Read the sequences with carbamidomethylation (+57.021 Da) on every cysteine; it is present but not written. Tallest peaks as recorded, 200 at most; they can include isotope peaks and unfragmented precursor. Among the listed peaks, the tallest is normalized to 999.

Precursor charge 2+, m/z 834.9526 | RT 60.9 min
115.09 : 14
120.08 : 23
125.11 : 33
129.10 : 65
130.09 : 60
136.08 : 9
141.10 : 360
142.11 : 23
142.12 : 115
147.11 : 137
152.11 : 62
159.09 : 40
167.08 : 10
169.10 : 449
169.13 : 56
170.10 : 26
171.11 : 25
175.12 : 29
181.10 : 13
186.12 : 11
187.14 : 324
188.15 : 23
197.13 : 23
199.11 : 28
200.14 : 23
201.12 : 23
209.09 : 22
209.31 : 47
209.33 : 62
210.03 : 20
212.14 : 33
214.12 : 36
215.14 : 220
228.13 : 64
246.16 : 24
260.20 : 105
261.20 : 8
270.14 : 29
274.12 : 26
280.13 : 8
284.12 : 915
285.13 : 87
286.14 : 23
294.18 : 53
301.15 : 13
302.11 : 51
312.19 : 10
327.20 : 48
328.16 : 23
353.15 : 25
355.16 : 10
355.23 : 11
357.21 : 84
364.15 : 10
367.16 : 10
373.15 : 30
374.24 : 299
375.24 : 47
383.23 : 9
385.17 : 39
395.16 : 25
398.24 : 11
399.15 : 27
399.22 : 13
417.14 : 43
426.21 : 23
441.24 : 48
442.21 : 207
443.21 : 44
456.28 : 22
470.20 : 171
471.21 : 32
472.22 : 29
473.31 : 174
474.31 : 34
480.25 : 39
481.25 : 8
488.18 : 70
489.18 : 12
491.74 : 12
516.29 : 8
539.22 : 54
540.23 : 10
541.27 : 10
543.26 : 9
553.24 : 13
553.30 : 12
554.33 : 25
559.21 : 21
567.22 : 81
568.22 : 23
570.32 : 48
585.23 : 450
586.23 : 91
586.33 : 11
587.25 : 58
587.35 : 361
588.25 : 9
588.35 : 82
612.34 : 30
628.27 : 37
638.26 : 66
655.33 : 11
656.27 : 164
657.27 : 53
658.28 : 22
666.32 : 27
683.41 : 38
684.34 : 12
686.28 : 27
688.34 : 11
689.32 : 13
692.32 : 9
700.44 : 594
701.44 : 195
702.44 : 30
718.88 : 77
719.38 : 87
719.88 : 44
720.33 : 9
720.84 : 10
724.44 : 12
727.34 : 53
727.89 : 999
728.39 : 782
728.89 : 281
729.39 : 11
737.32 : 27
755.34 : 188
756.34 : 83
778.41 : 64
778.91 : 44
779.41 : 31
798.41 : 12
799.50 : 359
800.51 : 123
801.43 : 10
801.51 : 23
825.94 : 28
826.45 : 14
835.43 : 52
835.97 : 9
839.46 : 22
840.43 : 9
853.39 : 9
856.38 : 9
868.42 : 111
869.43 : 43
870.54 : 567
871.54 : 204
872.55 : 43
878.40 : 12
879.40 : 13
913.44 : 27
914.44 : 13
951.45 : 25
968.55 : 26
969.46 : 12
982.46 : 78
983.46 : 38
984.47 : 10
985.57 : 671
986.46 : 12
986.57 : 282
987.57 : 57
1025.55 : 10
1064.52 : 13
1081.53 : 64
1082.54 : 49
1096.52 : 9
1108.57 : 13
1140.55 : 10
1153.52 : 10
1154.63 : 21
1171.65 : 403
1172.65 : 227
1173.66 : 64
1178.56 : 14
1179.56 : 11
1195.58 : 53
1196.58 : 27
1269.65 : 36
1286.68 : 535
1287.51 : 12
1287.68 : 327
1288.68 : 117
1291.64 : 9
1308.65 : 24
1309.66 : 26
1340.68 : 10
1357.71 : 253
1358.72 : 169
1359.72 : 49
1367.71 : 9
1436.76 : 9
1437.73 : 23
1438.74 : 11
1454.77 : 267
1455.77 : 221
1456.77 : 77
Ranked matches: {"LTPADWDAVLNVNLK": 0.99}
Mods: none
Precursor error: +1.4 ppm
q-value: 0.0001
From protein: Acetoacetyl-CoA reductase (phaB, P73826)
Position in protein: 94-108
Observed mass: 1667.891 Da
Assigned peaks: 147.11 is y(1)+; 260.20 is y(2)+; 374.24 is y(3)+; 473.31 is y(4)+; 587.35 is y(5)+; 700.44 is y(6)+; 799.50 is y(7)+; 870.54 is y(8)+; 985.57 is y(9)+; 1171.65 is y(10)+; 586.33 is y(10)++; 1286.68 is y(11)+; 1357.71 is y(12)+; 1454.77 is y(13)+; 727.89 is y(13)++; 778.41 is y(14)++; 215.14 is b(2)+; 312.19 is b(3)+; 383.23 is b(4)+; 684.34 is b(6)+; 969.46 is b(9)+; 129.10 is y(1)-H2O+; 130.09 is y(1)-NH3+; 357.21 is y(3)-NH3+; 456.28 is y(4)-NH3+; 570.32 is y(5)-NH3+; 683.41 is y(6)-NH3+; 968.55 is y(9)-NH3+; 1154.63 is y(10)-NH3+; 1269.65 is y(11)-NH3+; 1340.68 is y(12)-NH3+; 1436.76 is y(13)-H2O+; 1437.73 is y(13)-NH3+; 718.88 is y(13)-H2O++; 197.13 is b(2)-H2O+; 294.18 is b(3)-H2O+; 480.25 is b(5)-H2O+; 666.32 is b(6)-H2O+; 951.45 is b(9)-H2O+; 187.14 is a(2)+; 355.23 is a(4)+; 825.94 is p-H2O++; 141.10 is PA-CO internal; 169.10 is PA internal; 171.11 is AV internal; 181.10 is TP-H2O internal; 186.12 is NV-CO internal; 199.11 is TP internal; 200.14 is LN-CO internal; 214.12 is NV internal; 228.13 is LN internal; 270.14 is TPA internal; 274.12 is DW-CO internal; 284.12 is PAD internal; 286.14 is DAV internal; 302.11 is DW internal; 327.20 is VLN internal; 328.16 is NVN internal; 373.15 is ADW internal; 385.17 is TPAD internal; 398.24 is AVLN internal; 399.22 is DAVL internal; 417.14 is DWD internal; 441.24 is LNVN internal; 470.20 is PADW internal; 472.22 is WDAV internal; 488.18 is ADWD internal; 585.23 is PADWD internal; 656.27 is PADWDA internal; 159.09 is Imm-W; 142.11 is PA-CO internal 13C; 170.10 is PA internal 13C; 188.15 is a(2)+ 13C; 261.20 is y(2)+ 13C; 285.13 is PAD internal 13C; 375.24 is y(3)+ 13C; 471.21 is PADW internal 13C; 474.31 is y(4)+ 13C; 481.25 is b(5)-H2O+ 13C; 489.18 is ADWD internal 13C; 586.23 is PADWD internal 13C; 588.35 is y(5)+ 13C; 657.27 is PADWDA internal 13C; 701.44 is y(6)+ 13C; 702.44 is y(6)+ 13C2; 719.38 is y(13)-H2O++ 13C; 719.88 is y(13)-H2O++ 13C2; 728.39 is y(13)++ 13C; 728.89 is y(13)++ 13C2; 729.39 is y(13)++ 13C3; 778.91 is y(14)++ 13C; 779.41 is y(14)++ 13C2; 800.51 is y(7)+ 13C; 801.51 is y(7)+ 13C2; 826.45 is p-H2O++ 13C; 871.54 is y(8)+ 13C; 872.55 is y(8)+ 13C2; 986.57 is y(9)+ 13C; 987.57 is y(9)+ 13C2; 1172.65 is y(10)+ 13C; 1173.66 is y(10)+ 13C2; 1287.68 is y(11)+ 13C; 1288.68 is y(11)+ 13C2; 1358.72 is y(12)+ 13C; 1359.72 is y(12)+ 13C2; 1438.74 is y(13)-NH3+ 13C; 1455.77 is y(13)+ 13C; 1456.77 is y(13)+ 13C2

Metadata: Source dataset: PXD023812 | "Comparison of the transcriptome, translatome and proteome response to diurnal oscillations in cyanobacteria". This sample is of Synechocystis sp. PCC 6803 substr. GT-I origin. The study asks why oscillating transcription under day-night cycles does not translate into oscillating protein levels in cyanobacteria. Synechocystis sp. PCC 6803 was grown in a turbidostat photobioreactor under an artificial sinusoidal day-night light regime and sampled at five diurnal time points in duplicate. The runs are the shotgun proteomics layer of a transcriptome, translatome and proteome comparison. Experimental condition: strain: PCC 6803 substrain GT-I; material: cells; medium: BG-11; setting: turbidostat photobioreactor, artificial day-night light regime, 7% CO2. The peptides come from proteins digested with trypsin. These are HCD spectra acquired on Q Exactive HF.